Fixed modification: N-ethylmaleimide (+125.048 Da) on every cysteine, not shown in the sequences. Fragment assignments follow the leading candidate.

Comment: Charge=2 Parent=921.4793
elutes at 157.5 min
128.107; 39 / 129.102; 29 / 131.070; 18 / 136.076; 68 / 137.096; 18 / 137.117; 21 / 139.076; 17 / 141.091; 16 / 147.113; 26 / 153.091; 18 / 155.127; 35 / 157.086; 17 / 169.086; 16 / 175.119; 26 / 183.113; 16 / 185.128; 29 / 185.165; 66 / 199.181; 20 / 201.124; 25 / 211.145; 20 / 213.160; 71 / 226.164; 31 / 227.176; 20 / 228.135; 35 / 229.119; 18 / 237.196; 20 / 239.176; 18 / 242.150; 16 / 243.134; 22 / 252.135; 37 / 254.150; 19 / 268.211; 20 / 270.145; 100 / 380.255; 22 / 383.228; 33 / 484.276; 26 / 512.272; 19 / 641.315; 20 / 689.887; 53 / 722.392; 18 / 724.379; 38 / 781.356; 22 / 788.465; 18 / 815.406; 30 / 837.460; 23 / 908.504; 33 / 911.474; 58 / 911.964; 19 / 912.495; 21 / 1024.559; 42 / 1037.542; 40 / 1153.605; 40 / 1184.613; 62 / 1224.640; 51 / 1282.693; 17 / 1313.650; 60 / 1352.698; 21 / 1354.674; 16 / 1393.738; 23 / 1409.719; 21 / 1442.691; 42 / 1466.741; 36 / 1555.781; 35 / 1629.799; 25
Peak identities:
136.076  imm. Y
137.117  y1-18
155.127  y1
185.165  a2
213.160  b2
226.164  y2
242.150  AVA internal
815.406  y16^2
911.474  y8
1024.559  y9
1153.605  y10
1224.640  y11
1352.698  y13
1409.719  y14
1466.741  y15
1629.799  y16
Call: IVYGGGAAEISCSLAVAK[Label:13C(6)15N(2)] [fairly high, 90%]
Explained intensity: 32%
Cleavages seen: 10 of 17
Measured neutral mass: 1840.944 Da
Order not shown by the fragments: I1-V2, G6-A7, S11-V16

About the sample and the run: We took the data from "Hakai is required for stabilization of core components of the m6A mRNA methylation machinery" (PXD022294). Taxonomy: Drosophila melanogaster. Experimental condition: strain: S2R+; material: cells; silac mix: Hakai knockdown (heavy) vs lacZ control knockdown (light), forward. For digestion, trypsin was used. For these measurements the instrument was Q Exactive Plus and fragmentation was done by HCD.